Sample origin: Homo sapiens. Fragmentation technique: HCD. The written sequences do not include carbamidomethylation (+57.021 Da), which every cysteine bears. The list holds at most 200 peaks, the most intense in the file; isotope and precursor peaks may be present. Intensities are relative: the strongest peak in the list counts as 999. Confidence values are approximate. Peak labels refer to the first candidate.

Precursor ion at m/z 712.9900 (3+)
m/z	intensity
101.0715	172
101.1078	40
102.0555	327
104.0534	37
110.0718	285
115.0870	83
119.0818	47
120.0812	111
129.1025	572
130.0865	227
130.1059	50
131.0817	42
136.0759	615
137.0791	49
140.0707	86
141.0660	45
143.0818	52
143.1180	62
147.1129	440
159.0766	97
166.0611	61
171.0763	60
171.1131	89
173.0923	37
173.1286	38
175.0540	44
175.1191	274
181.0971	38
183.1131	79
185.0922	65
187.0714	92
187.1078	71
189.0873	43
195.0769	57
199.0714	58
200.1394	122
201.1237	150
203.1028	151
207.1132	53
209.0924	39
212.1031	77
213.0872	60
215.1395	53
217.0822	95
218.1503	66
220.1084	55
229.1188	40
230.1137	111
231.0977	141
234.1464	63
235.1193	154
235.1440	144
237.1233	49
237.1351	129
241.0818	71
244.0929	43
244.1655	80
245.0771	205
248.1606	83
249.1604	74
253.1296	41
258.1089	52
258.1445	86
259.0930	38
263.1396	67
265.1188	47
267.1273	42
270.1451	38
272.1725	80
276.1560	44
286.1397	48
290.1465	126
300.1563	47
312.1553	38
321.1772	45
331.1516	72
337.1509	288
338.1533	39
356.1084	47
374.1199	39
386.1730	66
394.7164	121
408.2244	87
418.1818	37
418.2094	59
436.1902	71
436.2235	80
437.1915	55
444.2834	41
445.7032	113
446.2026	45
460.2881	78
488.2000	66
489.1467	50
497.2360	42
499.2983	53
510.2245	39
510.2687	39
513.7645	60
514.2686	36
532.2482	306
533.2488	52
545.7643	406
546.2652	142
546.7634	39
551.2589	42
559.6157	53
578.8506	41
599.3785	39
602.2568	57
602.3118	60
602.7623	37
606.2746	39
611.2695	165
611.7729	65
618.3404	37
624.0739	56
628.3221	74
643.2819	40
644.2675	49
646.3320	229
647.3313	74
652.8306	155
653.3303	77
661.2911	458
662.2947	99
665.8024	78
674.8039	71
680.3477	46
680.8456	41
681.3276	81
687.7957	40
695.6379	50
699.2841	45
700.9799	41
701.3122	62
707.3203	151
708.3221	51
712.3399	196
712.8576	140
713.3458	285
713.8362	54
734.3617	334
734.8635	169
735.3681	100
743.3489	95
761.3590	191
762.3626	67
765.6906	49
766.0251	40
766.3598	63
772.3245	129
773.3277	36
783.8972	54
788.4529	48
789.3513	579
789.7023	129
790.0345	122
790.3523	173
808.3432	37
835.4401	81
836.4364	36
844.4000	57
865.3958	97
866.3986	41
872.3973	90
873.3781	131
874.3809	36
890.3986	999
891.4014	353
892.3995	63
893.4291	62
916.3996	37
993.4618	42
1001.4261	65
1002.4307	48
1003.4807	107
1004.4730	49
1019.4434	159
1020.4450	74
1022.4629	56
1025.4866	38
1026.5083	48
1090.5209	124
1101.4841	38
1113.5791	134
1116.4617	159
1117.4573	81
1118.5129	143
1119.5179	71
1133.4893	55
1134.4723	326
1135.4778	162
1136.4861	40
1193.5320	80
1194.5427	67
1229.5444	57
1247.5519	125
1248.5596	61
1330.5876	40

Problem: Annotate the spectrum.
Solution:
175.1191: y1
290.1465: y2
418.2094: y3
532.2482: y4
661.2911: y5
331.1516: y5++
789.3513: y6
1003.4807: y8
1118.5129: y9
235.1193: b2
436.1902: b4
267.1273: b5++
646.3320: b6
761.3590: b7
890.3986: b8
445.7032: b8++
1019.4434: b9
510.2245: b9++
1134.4723: b10
1247.5519: b11
674.8039: b12++
643.2819: y5-H2O
644.2675: y5-NH3
772.3245: y6-NH3
386.1730: y6-H2O++
1101.4841: y9-NH3
418.1818: b4-H2O
628.3221: b6-H2O
743.3489: b7-H2O
872.3973: b8-H2O
873.3781: b8-NH3
1001.4261: b9-H2O
1116.4617: b10-H2O
1229.5444: b11-H2O
1330.5876: b12-H2O
665.8024: b12-H2O++
618.3404: a6
185.0922: internal SP
201.1237: internal LD-CO
212.1031: internal PN
215.1395: internal LT
217.0822: internal DE-CO
229.1188: internal LD
230.1137: internal TQ
231.0977: internal EE-CO
241.0818: internal EE-H2O
244.0929: internal EN
245.0771: internal DE
258.1089: internal QE
259.0930: internal EE
356.1084: internal DEE-H2O
374.1199: internal DEE
489.1467: internal DEEN(deam)
699.2841: internal PLDEEN(deam)
101.0715: imm. Q
102.0555: imm. E
110.0718: imm. H
446.2026: b8++ isotope
533.2488: y4 isotope
647.3313: b6 isotope
662.2947: y5 isotope
762.3626: b7 isotope
773.3277: y6-NH3 isotope
790.3523: y6 isotope
874.3809: b8-NH3 isotope
891.4014: b8 isotope
892.3995: b8 2nd isotope
1002.4307: b9-H2O isotope
1020.4450: b9 isotope
1117.4573: b10-H2O isotope
1119.5179: y9 isotope
1135.4778: b10 isotope
1136.4861: b10 2nd isotope
1248.5596: b11 isotope

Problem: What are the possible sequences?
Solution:
  HPNSPLDEEN(deam)LTQENQDR (0.99)

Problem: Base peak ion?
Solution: m/z 890.3986 is assigned as b8, that is, the first 8 residues (HPNSPLDE), charge 1+.

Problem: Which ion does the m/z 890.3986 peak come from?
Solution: The identity of the m/z 890.3986 peak is b8: the first 8 residues (HPNSPLDE), charge 1+.

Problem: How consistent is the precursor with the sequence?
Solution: That is an error of +5.9 ppm, since the calculated m/z is 712.9858.

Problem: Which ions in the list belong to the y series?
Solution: y1, y2, y3, y4, y5, y6, y8 and y9.